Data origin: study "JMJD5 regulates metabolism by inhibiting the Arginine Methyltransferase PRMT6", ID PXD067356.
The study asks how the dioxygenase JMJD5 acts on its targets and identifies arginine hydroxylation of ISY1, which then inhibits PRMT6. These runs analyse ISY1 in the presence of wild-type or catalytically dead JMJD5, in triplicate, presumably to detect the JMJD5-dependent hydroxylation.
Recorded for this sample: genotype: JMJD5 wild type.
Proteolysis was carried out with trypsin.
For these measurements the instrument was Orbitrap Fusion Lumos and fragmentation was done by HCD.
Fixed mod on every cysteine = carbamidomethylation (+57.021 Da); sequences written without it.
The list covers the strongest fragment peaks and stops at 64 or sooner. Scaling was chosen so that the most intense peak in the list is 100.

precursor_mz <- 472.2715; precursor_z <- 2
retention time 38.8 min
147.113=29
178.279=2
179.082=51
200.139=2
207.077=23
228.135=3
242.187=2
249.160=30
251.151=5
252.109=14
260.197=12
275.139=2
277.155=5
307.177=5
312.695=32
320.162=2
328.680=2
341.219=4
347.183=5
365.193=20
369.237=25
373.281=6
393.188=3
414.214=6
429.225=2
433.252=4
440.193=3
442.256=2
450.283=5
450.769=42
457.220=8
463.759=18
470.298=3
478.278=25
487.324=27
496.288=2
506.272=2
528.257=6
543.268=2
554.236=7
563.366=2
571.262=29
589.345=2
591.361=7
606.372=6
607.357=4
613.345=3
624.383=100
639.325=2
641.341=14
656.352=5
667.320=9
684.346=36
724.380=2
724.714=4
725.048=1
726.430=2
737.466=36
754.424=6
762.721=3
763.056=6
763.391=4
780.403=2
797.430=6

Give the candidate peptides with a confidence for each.
[+43.0058]-YIHNLLK, 0.90

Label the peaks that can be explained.
  147.113 y1
  179.082 a1
  200.139 internal NL-CO
  207.077 b1
  228.135 internal NL
  242.187 y2-H2O
  251.151 internal IH
  252.109 internal HN
  260.197 y2
  312.695 y5++
  320.162 b2
  341.219 internal NLL
  365.193 internal IHN
  369.237 y6++
  373.281 y3
  429.225 a3
  457.220 b3
  463.759 precursor-NH3++
  470.298 y4-NH3
  478.278 internal IHNL
  487.324 y4
  543.268 a4
  554.236 b4-NH3
  571.262 b4
  607.357 y5-NH3
  624.383 y5
  656.352 a5
  667.320 b5-NH3
  684.346 b5
  737.466 y6
  780.403 b6-NH3
  797.430 b6

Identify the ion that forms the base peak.
m/z 624.383 is labelled y5, which refers to the last 5 residues (HNLLK), charge 1+.

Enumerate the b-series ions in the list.
b1, b2, b3, b4, b5 and b6.